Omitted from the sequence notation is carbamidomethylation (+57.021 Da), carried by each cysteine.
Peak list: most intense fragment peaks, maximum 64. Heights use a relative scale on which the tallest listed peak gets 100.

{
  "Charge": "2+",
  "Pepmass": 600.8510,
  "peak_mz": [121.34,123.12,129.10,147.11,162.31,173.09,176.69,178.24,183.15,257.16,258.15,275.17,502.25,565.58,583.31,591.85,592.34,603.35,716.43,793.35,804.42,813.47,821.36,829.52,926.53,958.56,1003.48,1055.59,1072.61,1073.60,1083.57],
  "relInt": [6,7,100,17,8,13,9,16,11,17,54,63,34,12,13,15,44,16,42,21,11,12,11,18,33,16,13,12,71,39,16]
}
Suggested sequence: KNEILNTIQK - 99%
Calculated monoisotopic mass: 1199.6874 Da | Error: +0.1 ppm | Order taken from the database: N6-I8
Annotated peaks:
| m/z | ion |
|---|---|
| 129.10 | y1-H2O |
| 1072.61 | y9 |
| 275.17 | y2 |
| 258.15 | y2-NH3 |
| 592.34 | parent-NH3²⁺ |
| 716.43 | y6 |
| 926.53 | b8 |
| 829.52 | y7 |
| 147.11 | y1 |
| 257.16 | y2-H2O |
| 958.56 | y8 |
| 603.35 | y5 |
| 591.85 | parent-H2O²⁺ |

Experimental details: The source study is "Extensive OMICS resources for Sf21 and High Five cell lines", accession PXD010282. The study's record names Spodoptera frugiperda and Trichoplusia ni. Sample conditions: strain: High Five; material: cells; extract: tryptic peptides, high pH reversed-phase prefractionated; method: MaxQuant Andromeda peak list, HCD FTMS. The digest was prepared with trypsin. Where isotope peaks gave a fragment's charge, it was converted to its singly charged m/z.